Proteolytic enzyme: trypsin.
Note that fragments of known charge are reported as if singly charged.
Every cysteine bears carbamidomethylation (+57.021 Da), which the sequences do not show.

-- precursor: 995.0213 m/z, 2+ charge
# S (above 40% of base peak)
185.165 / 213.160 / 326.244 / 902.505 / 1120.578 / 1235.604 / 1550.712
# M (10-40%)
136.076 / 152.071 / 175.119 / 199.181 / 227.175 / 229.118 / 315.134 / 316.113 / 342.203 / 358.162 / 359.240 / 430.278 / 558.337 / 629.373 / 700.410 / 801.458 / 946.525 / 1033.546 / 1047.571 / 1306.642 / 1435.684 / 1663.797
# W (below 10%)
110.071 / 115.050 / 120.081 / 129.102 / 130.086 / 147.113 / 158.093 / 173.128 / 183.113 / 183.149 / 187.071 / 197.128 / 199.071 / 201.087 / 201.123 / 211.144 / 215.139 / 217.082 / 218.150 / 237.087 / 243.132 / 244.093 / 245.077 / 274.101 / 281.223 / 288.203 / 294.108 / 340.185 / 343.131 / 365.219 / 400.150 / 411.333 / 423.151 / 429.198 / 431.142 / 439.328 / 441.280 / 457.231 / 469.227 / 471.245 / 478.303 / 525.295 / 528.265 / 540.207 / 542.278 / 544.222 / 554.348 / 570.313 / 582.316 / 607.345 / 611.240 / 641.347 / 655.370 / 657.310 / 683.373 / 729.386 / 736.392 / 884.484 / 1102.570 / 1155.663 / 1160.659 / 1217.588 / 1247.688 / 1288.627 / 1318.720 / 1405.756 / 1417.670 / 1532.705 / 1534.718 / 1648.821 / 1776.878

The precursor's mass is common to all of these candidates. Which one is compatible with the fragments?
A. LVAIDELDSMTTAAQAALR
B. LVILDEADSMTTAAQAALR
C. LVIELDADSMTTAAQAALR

Option: B; peptide: LVILDEADSMTTAAQAALR. Matched b and y ions: 15 for A, 20 for B and 17 for C.

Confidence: confident
Peaks accounted for:
158.093 y1-NH3
175.119 y1
185.165 a2
187.071 internal AD
199.181 internal IL-CO
201.087 internal EA
201.123 internal LD-CO
213.160 b2
217.082 internal DE-CO
227.175 internal IL
229.118 internal LD
245.077 internal DE
274.101 internal ADS
288.203 y2
316.113 internal DEA
326.244 b3
342.203 internal ILD
358.162 internal LDE
359.240 y3
411.333 a4
429.198 internal LDEA
430.278 y4
431.142 internal DEAD
439.328 b4
471.245 internal ILDE
558.337 y5
629.373 y6
700.410 y7
801.458 y8
902.505 y9
1033.546 y10
1102.570 y11-H2O
1120.578 y11
1217.588 y12-H2O
1235.604 y12
1288.627 y13-H2O
1306.642 y13
1417.670 y14-H2O
1435.684 y14
1532.705 y15-H2O
1550.712 y15
1663.797 y16
1776.878 y17